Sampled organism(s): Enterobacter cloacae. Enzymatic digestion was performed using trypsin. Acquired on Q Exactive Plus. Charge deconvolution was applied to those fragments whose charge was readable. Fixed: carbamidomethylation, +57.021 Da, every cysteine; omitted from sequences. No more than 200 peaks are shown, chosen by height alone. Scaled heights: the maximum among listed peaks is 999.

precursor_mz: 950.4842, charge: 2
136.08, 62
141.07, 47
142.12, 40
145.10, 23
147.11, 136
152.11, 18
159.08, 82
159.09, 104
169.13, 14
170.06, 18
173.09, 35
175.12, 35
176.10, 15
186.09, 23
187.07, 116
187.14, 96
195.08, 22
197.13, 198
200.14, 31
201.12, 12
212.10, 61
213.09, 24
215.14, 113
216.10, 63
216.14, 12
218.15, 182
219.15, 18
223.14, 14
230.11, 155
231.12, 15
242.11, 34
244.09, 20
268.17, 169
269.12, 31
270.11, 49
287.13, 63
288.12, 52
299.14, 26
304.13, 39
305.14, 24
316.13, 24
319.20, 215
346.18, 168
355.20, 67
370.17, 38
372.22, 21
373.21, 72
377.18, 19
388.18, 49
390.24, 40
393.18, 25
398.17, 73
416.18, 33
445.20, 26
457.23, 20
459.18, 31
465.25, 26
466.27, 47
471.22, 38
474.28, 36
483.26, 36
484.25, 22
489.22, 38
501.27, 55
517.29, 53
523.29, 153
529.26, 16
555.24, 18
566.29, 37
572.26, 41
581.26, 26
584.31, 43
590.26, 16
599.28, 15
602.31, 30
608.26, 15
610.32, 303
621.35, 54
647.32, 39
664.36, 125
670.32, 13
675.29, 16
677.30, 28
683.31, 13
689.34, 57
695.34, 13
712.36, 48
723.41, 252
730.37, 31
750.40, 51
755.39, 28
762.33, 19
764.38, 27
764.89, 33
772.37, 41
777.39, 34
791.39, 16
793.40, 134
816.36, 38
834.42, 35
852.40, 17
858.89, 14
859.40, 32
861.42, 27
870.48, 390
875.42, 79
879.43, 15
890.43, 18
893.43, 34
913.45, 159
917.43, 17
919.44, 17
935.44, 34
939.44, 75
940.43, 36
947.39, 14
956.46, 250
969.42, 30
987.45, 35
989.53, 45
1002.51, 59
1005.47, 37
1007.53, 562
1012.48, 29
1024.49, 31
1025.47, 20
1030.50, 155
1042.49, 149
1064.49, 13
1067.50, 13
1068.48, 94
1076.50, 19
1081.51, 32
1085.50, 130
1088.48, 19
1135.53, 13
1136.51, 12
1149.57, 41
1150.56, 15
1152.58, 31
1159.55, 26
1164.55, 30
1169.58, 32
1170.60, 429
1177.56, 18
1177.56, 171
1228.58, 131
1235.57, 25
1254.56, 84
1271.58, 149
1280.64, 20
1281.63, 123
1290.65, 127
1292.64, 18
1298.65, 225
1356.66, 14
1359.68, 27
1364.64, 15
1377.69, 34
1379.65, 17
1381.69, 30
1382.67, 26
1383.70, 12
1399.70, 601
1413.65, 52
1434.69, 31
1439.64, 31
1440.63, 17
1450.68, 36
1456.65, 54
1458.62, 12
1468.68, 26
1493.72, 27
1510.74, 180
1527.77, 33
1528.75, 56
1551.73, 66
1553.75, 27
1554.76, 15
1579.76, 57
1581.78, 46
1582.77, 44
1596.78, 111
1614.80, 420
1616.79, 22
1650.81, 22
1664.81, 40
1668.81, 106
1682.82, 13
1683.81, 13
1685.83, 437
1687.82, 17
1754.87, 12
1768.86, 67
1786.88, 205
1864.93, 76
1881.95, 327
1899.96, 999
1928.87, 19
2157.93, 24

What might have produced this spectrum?
- LTASQTQYHFLSGFTAK	almost certain

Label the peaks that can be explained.
immonium Y 136.08 | internal-AS-H2O 141.07 | internal-TA-CO 145.10 | y1 147.11 | internal-AS 159.08 | internal-TA 173.09 | a2 187.14 | b2-H2O 197.13 | y2-H2O 200.14 | y2-NH3 201.12 | internal-QT-H2O 212.10 | b2 215.14 | internal-SQ 216.10 | b2 M+1 216.14 | y2 218.15 | y2 M+1 219.15 | internal-QT 230.11 | internal-QT M+1 231.12 | b3-H2O 268.17 | internal-ASQ-H2O 269.12 | internal-ASQ 287.13 | y3 319.20 | b4-H2O 355.20 | b4 373.21 | internal-GFTA 377.18 | internal-TASQ 388.18 | internal-TQY 393.18 | internal-SQTQ 445.20 | b5-H2O 483.26 | b5 501.27 | y5 523.29 | b6-H2O 584.31 | b6 602.31 | y6 610.32 | b7-H2O 712.36 | y7 723.41 | b7 730.37 | y13-H2O++ 755.39 | y13++ 764.38 | y13++ M+1 764.89 | b14++ 791.39 | y8 870.48 | b8-H2O 875.42 | b8 893.43 | y9-H2O 989.53 | a9 1002.51 | y9 1007.53 | b9-H2O 1012.48 | b9 1030.50 | a10 1149.57 | a10 M+1 1150.56 | y10-H2O 1152.58 | b10-H2O 1159.55 | y10 1170.60 | b10 1177.56 | y11-H2O 1280.64 | y11-NH3 1281.63 | b11 1290.65 | y11 1298.65 | b12-H2O 1359.68 | b12 1377.69 | y12-H2O 1381.69 | y12-NH3 1382.67 | y12 1399.70 | b13 1434.69 | y13-NH3 1510.74 | y13 1527.77 | y13 M+1 1528.75 | b14 1581.78 | b14 M+1 1582.77 | y14-H2O 1596.78 | y14 1614.80 | b15-H2O 1664.81 | y15-NH3 1668.81 | b15 1682.82 | b15 M+1 1683.81 | y15 1685.83 | y16-H2O 1768.86 | y16 1786.88 | prec 1899.96